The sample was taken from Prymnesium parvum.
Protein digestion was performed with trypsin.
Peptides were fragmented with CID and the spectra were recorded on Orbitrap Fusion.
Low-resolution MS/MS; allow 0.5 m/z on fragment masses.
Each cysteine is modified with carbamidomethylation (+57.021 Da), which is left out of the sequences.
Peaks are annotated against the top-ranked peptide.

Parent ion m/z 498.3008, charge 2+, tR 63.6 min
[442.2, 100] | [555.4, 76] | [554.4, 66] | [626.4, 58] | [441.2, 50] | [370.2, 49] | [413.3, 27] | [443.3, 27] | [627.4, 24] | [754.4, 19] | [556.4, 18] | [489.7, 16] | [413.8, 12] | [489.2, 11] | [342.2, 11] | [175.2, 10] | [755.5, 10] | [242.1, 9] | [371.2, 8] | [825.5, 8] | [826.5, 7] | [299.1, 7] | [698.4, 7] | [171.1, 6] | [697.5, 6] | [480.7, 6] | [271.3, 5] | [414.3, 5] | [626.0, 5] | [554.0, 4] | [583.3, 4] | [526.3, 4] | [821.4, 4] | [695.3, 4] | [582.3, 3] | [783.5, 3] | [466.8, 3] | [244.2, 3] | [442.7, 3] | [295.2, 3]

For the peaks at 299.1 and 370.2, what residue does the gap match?
The gap equals 71.1 and corresponds to alanine (A), which has a residue mass of 71.0.

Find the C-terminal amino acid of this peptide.
Residue: arginine (R).

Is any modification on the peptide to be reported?
No.

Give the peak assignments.
y1 = 175.2; y4 = 442.2; y5 = 555.4; y6 = 626.4; y7 = 697.5; y8 = 754.4; y9 = 825.5; b2 = 171.1; b3 = 242.1; b4 = 299.1; b5 = 370.2; b6 = 441.2; b7 = 554.4; b10 = 821.4; a4 = 271.3; a5 = 342.2; a7 = 526.3; y9 2+ or a6 = 413.3; parent-H2O 2+ = 489.2; b5 iso1 = 371.2; y5 iso1 = 556.4; y6 iso1 = 627.4; y8 iso1 = 755.5

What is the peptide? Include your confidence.
GLAGAALPAVR, 0.99

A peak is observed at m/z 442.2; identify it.
That's y4 at m/z 442.2, in other words the last 4 residues (PAVR), charge 1+.

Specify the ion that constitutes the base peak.
m/z 442.2: y4, the last 4 residues (PAVR), charge 1+.

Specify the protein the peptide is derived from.
Eukaryotic translation initiation factor 3 subunit A (AB1Y20_015703, A0AB34JZA6), residues 383 to 393.

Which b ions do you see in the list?
b2, b3, b4, b5, b6, b7 and b10.